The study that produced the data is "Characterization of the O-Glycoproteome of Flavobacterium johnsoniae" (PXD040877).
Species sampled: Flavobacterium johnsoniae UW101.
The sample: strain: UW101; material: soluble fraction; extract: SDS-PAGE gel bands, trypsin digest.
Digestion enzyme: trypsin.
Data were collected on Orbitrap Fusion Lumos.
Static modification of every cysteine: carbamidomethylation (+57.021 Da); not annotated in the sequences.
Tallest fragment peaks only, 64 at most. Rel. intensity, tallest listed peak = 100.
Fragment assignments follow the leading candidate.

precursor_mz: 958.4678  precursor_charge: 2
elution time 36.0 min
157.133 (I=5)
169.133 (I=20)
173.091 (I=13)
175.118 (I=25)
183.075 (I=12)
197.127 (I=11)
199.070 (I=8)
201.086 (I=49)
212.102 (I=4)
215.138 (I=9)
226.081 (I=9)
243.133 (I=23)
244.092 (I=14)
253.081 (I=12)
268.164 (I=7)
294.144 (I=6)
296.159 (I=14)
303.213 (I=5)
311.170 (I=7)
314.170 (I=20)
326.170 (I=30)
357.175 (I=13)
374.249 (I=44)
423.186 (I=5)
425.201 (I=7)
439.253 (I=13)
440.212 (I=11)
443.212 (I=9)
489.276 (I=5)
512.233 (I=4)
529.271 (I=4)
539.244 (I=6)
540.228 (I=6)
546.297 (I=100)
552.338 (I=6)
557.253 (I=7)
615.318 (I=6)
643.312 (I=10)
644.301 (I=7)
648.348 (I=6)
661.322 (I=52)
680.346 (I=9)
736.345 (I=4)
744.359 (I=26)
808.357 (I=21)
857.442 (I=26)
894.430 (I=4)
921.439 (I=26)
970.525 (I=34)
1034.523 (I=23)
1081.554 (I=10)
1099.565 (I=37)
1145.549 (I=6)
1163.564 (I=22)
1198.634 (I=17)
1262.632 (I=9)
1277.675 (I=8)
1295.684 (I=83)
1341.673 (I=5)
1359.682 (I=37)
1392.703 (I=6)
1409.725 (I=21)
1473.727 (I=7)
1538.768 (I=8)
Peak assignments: 175.118: y1, 303.213: y2, 374.249: y3, 489.276: y4, 546.297: y5, 661.322: y6, 808.357: y7, 921.439: y8, 1034.523: y9, 1163.564: y10, 1262.632: y11, 1359.682: y12, 680.346: y12++, 1473.727: y13, 201.086: b2, 314.170: b3, 443.212: b4, 557.253: b5, 529.271: y5-NH3, 643.312: y6-H2O, 644.301: y6-NH3, 744.359: y7-CH4SO, 857.442: y8-CH4SO, 970.525: y9-CH4SO, 1099.565: y10-CH4SO, 1145.549: y10-H2O, 1198.634: y11-CH4SO, 1295.684: y12-CH4SO, 1341.673: y12-H2O, 648.348: y12-CH4SO++, 1409.725: y13-CH4SO, 1538.768: y14-CH4SO, 183.075: b2-H2O, 296.159: b3-H2O, 425.201: b4-H2O, 539.244: b5-H2O, 540.228: b5-NH3, 736.345: b7-NH3, 173.091: a2, 169.133: PV-CO internal, 197.127: PV internal, 212.102: NP internal, 215.138: LE-CO internal, 226.081: EN-H2O internal, 243.133: LE internal, 244.092: EN internal, 311.170: NPV internal, 326.170: PVE internal, 357.175: LEN internal, 439.253: PVEL internal, 440.212: ENPV internal, 552.338: PVELL internal
Best candidate: EALENPVELLM[Oxidation]N[Deamidated]GDAKR
Assignment confidence: very high
Elemental formula: C80H134N22O30S | Theoretical neutral mass: 1914.9357 Da | Precursor mass error: -7.6 ppm | Cleavages seen: 15 of 16 | Precursor neutral mass: 1914.921 Da